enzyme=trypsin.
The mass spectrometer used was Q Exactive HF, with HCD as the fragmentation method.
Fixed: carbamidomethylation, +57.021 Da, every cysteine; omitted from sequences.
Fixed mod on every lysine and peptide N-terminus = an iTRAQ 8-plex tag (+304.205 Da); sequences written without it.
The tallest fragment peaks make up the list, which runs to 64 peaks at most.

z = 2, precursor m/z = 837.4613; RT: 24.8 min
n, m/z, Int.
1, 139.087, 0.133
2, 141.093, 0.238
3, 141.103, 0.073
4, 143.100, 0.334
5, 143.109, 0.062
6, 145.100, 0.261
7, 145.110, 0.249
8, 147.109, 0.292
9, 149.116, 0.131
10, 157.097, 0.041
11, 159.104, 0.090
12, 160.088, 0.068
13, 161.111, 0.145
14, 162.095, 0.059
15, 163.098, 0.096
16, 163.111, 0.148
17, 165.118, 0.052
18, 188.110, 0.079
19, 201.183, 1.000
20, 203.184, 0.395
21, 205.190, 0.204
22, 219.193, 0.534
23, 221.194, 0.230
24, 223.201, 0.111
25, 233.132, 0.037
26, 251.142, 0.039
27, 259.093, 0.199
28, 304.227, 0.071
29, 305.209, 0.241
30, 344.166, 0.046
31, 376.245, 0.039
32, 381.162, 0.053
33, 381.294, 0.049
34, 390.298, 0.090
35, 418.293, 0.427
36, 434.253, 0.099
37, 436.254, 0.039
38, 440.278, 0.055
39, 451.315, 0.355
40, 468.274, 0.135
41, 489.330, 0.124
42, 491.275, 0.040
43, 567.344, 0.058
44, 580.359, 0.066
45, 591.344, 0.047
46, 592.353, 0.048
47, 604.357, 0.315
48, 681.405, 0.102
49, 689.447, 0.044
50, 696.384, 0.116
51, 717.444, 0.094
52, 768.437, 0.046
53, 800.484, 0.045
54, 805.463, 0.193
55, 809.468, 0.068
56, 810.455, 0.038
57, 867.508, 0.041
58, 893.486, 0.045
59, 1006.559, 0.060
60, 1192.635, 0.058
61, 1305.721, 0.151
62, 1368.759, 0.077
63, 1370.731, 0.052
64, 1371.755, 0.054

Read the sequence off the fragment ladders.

Taking the precursor at m/z 837.4613 with its charge of 2+, we get a neutral mass of 1672.908 Da.

y series | from C-terminus | start H2O + H+ (19.018):
y1 451.315: +432.297 = K(+304.21)
y2 580.359: +129.044 = E
y3 681.405: +101.046 = T
y4 810.455: +129.050 = E
Subtract the last y ion from the whole peptide (MH+): 863.46 = a gap, left open

b ions in order from the N-terminus, measured from a proton (1.007):
b1 418.293: +417.286 = L/I with the terminal +304.21
b2 489.330: +71.037 = A
b3 604.357: +115.027 = D
b4 717.444: +113.087 = L/I

b 717.444 plus y 810.455 differs from the neutral mass plus two protons by 147.02 = M(+15.99)

matched_peptide = LADLM[Oxidation]ETEK; calculated_mass = 1672.917 Da. The steps do not tell L from I, so the letters chosen there are not shown by the ladders.

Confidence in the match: 0.99
Peak labels:
305.209 → tag ion
390.298 → a1
418.293 → b1
451.315 → y1
489.330 → b2
580.359 → y2
604.357 → b3
681.405 → y3
689.447 → a4
717.444 → b4
805.463 → precursor-CH4SO(2+)
810.455 → y4
893.486 → y5-CH4SO
1192.635 → y8-CH4SO